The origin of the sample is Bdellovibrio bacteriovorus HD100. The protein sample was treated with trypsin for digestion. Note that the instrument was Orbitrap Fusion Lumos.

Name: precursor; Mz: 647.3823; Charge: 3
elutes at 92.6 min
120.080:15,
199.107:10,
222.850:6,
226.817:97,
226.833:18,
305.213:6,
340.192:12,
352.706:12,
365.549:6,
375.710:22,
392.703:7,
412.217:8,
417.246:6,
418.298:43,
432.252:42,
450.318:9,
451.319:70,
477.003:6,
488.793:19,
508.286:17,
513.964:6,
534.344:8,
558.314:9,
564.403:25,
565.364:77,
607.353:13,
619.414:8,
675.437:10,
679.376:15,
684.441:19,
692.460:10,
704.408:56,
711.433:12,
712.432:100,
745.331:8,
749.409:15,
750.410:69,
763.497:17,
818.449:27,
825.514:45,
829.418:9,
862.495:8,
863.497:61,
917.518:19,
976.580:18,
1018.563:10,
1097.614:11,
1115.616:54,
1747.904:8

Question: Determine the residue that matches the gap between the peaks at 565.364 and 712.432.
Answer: Peak-to-peak difference 147.068; matches phenylalanine (F), residue mass 147.068.

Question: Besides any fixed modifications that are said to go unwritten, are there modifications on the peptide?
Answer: Yes, modified as follows: a TMTpro tag on the N-terminus.

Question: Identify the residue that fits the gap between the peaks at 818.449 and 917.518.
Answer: The residue mass of valine (V) is 99.068, which matches the gap of 99.069.

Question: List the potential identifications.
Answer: [TMTpro]-IFFIPTVNPVGIYR
Posterior probability: 99%

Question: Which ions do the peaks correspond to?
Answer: 120.080: immonium F, 199.107: PT internal, 305.213: tag ion, 352.706: y6++, 412.217: PTVN internal, 418.298: b1+, 508.286: y4+, 558.314: y10++, 565.364: b2+, 607.353: y5+, 679.376: y12-H2O++, 684.441: a3+, 704.408: y6+, 712.432: b3+, 818.449: y7+, 825.514: b4+, 917.518: y8+, 1018.563: y9+, 1097.614: y10-H2O+, 1115.616: y10+

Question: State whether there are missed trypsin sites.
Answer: None.

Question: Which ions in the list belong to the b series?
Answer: b1, b2, b3 and b4.

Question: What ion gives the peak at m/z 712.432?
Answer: The ion at m/z 712.432 is b3+, corresponding to the first 3 residues (IFF), charge 1+.